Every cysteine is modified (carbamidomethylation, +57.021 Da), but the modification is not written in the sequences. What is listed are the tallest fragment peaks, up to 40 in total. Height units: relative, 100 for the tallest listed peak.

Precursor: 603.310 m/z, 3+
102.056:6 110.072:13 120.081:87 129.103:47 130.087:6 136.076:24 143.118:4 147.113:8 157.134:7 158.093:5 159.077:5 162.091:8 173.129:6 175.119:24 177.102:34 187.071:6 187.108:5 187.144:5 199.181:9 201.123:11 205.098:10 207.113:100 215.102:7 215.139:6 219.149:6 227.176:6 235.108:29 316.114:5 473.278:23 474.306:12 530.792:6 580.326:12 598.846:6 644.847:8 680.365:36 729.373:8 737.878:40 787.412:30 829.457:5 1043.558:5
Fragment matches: 175.119 y_1 | 474.306 y_4 | 473.278 y_8²⁺ | 530.792 y_9²⁺ | 580.326 y_10²⁺ | 644.847 y_11²⁺ | 680.365 y_12²⁺ | 737.878 y_13²⁺ | 787.412 y_14²⁺ | 235.108 b_2 | 158.093 y_1-NH3 | 829.457 y_7-NH3 | 1043.558 y_9-NH3 | 729.373 y_13-NH3²⁺ | 207.113 a_2 | 159.077 internal DA-CO | 173.129 internal VT-CO | 187.071 internal DA | 187.108 internal VS | 201.123 internal VT | 215.102 internal VD | 316.114 internal DAE | 102.056 Imm-E | 120.081 Imm-F
Best hit: SFVDAEVDVTRDIVSR (very strong)
Formula: C77H126N22O28; Share of listed intensity explained: 71%; Cleavages seen: 9 of 15; Protein match: Parafibromin (CDC73, Q6P1J9); Protein positions: 212-227; Species: Homo sapiens; Stretches of unproven order: S1-F2, V9-D12, I13-S15

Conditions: The sample material stems from Homo sapiens. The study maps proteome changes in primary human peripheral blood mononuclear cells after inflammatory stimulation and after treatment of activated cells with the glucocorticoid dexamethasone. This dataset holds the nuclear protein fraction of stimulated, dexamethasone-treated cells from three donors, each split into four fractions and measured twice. Experimental condition: material: peripheral blood mononuclear cells; treatment: inflammatory stimulation plus dexamethasone; extract: nuclear proteins; method: Q Exactive LC-MS/MS. The protease here was trypsin. The method of fragmentation was HCD.